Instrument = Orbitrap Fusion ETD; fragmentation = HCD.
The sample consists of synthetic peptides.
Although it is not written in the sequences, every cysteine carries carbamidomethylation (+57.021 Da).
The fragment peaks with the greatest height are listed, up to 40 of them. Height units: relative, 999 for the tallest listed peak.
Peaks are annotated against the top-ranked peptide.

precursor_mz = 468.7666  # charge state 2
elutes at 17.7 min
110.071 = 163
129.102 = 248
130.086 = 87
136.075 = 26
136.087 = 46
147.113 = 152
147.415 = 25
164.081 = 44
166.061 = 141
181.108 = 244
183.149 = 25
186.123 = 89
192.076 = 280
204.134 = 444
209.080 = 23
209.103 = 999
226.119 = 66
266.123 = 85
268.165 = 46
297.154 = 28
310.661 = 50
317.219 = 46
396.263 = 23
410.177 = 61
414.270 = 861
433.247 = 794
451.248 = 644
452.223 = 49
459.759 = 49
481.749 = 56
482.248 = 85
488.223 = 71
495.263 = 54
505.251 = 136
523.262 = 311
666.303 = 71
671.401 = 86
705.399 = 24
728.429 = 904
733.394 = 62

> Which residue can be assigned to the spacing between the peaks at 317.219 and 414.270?
Spacing 97.051 -> proline (P), residue mass 97.053.

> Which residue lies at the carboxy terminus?
The residue is lysine (K).

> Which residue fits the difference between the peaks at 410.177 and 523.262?
Taking the difference yields 113.085, in agreement with leucine or isoleucine (L/I), residue mass 113.084.

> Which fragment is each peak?
147.11 -> y1, 204.13 -> y2, 317.22 -> y3, 414.27 -> y4, 728.43 -> y8, 433.25 -> y9 2+, 209.10 -> b2, 266.12 -> b3, 410.18 -> b5, 523.26 -> b6, 310.66 -> b7 2+, 733.39 -> b8, 129.10 -> y1-H2O, 130.09 -> y1-NH3, 186.12 -> y2-H2O, 396.26 -> y4-H2O, 505.25 -> b6-H2O, 181.11 -> a2, 495.26 -> a6, 705.40 -> a8, 459.76 -> precursor-H2O 2+, 268.17 -> internal PLG, 110.07 -> imm H

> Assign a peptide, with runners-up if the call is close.
AHGGSIPLGK
Assignment confidence: 0.99
Lower-ranked matches: n/a

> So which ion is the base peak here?
Peak at m/z 209.103, assigned b2: the first 2 residues (AH), charge 1+.

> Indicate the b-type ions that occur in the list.
b2, b3, b5, b6, b7 and b8.

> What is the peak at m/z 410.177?
m/z 410.177: b5, the first 5 residues (AHGGS), charge 1+.

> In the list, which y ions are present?
y1, y2, y3, y4, y8 and y9.